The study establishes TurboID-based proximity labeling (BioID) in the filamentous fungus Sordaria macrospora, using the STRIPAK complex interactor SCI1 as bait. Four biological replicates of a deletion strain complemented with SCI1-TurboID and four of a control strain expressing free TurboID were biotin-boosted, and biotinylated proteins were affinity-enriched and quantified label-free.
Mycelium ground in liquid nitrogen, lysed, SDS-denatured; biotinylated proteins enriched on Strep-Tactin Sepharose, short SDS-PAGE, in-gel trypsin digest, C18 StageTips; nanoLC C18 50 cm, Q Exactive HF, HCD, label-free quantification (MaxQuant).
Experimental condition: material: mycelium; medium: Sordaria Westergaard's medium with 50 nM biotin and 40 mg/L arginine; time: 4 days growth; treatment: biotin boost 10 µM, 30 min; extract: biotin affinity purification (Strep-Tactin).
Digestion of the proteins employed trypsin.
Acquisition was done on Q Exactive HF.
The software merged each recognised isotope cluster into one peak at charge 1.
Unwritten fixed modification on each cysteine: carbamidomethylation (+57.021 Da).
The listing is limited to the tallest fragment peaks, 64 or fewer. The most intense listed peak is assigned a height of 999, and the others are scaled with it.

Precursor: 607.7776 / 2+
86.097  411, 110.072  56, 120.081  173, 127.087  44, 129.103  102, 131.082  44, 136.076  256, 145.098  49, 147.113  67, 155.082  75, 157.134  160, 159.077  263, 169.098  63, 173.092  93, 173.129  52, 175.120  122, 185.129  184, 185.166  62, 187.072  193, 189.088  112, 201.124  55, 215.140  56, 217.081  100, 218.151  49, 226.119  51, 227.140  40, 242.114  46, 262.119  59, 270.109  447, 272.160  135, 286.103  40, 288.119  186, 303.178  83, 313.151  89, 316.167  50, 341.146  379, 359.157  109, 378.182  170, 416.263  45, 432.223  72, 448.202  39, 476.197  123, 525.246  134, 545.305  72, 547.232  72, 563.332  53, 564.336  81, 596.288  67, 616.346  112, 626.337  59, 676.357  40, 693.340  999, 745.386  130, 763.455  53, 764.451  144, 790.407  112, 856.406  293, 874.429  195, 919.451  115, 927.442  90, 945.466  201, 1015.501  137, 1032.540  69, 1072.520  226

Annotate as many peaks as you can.
147.113 [y1 +K], 218.151 [y2 +A], 378.182 [y3 +C], 525.246 [y4 +F], 596.288 [y5 +A], 693.340 [y6 +P], 856.406 [y7 +Y], 927.442 [y8 +A], 187.072 [b2 +DA], 288.119 [b3 +T], 359.157 [b4 +A], 129.103 [y1-H2O], 201.124 [y2-NH3], 270.109 [b3-H2O], 341.146 [b4-H2O], 159.077 [a2], 145.098 [internal-AT-CO], 155.082 [internal-AT-H2O], 169.098 [internal-PA], 173.092 [internal-AT], 316.167 [internal-PAF], 476.197 [internal-PAFC], 547.232 [internal-PAFCA], 120.081 [immonium F], 136.076 [immonium Y]

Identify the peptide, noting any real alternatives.
DATAYPAFCAK
ID confidence: firm, 99%

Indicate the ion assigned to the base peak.
It is y6 at m/z 693.340: the last 6 residues (PAFCAK), charge 1+.